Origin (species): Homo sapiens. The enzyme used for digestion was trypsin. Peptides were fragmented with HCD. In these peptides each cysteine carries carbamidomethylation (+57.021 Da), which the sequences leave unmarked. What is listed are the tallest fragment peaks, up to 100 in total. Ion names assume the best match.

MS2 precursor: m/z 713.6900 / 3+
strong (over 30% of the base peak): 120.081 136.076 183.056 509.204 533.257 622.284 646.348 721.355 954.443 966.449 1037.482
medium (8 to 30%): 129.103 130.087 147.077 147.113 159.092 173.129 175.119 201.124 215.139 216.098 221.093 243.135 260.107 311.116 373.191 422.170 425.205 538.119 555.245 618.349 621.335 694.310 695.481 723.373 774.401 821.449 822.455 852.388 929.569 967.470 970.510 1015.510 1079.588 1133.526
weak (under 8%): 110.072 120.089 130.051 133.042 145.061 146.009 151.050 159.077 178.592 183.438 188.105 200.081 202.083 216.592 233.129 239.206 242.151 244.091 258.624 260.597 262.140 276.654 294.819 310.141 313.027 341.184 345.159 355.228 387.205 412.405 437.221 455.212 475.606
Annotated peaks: 1037.482 (y9), 509.204 (y4), 622.284 (y5), 533.257 (b4), 721.355 (y6), 966.449 (y8), 646.348 (b5), 147.113 (y1), 129.103 (y1-H2O), 774.401 (b6), 852.388 (y7), 130.087 (y1-NH3), 422.170 (y3), 1133.526 (y10-NH3), 618.349 (a5), 345.159 (int(NMV)), 110.072 (H immonium), 262.140 (y2), 133.042 (C(cam) immonium)
Proposed peptides:
* [Gln->pyro-Glu]-QRQHLQQSIANMVLSCDK (confident, 99%)
PTMs: cyclisation to pyroglutamate on the N-terminus
Monoisotopic mass: 2138.0361 Da
Matched intensity: 42%
Source protein: SUMO-interacting motif-containing protein 1 (SIMC1, Q8NDZ2)
Observed mass: 2138.048 Da